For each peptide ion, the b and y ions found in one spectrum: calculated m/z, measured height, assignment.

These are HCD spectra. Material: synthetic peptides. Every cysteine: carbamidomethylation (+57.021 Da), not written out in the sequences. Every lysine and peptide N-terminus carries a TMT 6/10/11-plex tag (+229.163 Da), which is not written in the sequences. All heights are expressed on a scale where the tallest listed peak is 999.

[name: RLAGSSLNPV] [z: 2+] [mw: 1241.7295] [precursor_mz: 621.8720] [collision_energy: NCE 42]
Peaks
215.139; 999 [y2]
329.182; 20 [y3]
357.727; 30 [b5++]
401.243; 220 [b6++]
457.785; 90 [b7++]
514.806; 240 [b8++]
563.333; 10 [b9++]
714.446; 10 [b5]
801.478; 90 [b6]
914.562; 50 [b7]
1028.605; 120 [b8]

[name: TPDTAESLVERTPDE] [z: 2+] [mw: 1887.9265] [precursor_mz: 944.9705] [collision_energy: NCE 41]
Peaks
263.087; 90 [y2]
331.218; 999 [b1]
360.140; 280 [y3]
461.188; 90 [y4]
543.298; 430 [b3]
617.289; 240 [y5]
644.345; 120 [b4]
714.880; 60 [b11++]
715.382; 200 [b5]
746.332; 40 [y6]
844.425; 150 [b6]
871.444; 30 [b14++]
931.457; 200 [b7]
958.484; 50 [y8]
1044.541; 110 [b8]
1045.516; 190 [y9]
1143.609; 40 [b9]
1174.559; 30 [y10]
1245.596; 50 [y11]
1272.652; 40 [b10]
1346.643; 130 [y12]
1558.723; 60 [y14]

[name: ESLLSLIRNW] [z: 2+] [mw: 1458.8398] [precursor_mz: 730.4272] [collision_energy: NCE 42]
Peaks
205.097; 100 [y1]
319.140; 60 [y2]
359.213; 509 [b1]
446.245; 410 [b2]
475.241; 100 [y3]
559.329; 639 [b3]
571.361; 200 [b8++]
588.325; 80 [y4]
672.413; 539 [b4]
701.409; 90 [y5]
759.445; 999 [b5]
788.441; 180 [y6]
872.529; 450 [b6]
901.525; 150 [y7]
985.613; 170 [b7]
1014.609; 110 [y8]
1101.641; 440 [y9]

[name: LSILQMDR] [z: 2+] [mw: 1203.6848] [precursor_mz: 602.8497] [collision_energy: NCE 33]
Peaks
175.119; 999 [y1]
290.146; 30 [y2]
343.254; 250 [b1]
421.186; 30 [y3]
430.286; 120 [b2]
543.370; 230 [b3]
549.245; 40 [y4]
656.454; 220 [b4]
662.329; 50 [y5]
775.413; 40 [y6]
784.513; 170 [b5]
862.445; 190 [y7]
915.553; 40 [b6]
1030.580; 250 [b7]

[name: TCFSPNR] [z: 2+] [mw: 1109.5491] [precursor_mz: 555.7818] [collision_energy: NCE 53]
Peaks
175.119; 999 [y1]
289.162; 50 [y2]
331.218; 589 [b1]
386.215; 230 [y3]
473.247; 200 [y4]
491.249; 919 [b2]
620.315; 50 [y5]
638.317; 200 [b3]
725.349; 70 [b4]
780.346; 20 [y6]

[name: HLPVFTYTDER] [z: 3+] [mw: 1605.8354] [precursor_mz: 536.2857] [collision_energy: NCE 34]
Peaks
175.119; 150 [y1]
184.118; 20 [b1++]
240.660; 140 [b2++]
289.187; 559 [b3++]
304.162; 679 [y2]
338.721; 310 [b4++]
342.153; 10 [y5++]
367.229; 549 [b1]
412.255; 30 [b5++]
419.188; 50 [y3]
462.779; 10 [b6++]
480.313; 999 [b2]
520.236; 150 [y4]
577.366; 20 [b3]
676.434; 150 [b4]
683.299; 160 [y5]
784.347; 190 [y6]
823.503; 20 [b5]
931.416; 160 [y7]
1030.484; 20 [y8]

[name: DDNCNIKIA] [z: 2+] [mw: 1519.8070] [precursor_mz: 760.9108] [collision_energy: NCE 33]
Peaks
345.197; 350 [b1]
460.224; 649 [b2]
560.397; 380 [y3]
574.267; 120 [b3]
659.845; 999 [b7++]
673.481; 100 [y4]
716.387; 310 [b8++]
734.298; 100 [b4]
787.524; 70 [y5]
848.341; 330 [b5]
947.555; 50 [y6]
961.425; 210 [b6]
1061.598; 140 [y7]
1176.624; 60 [y8]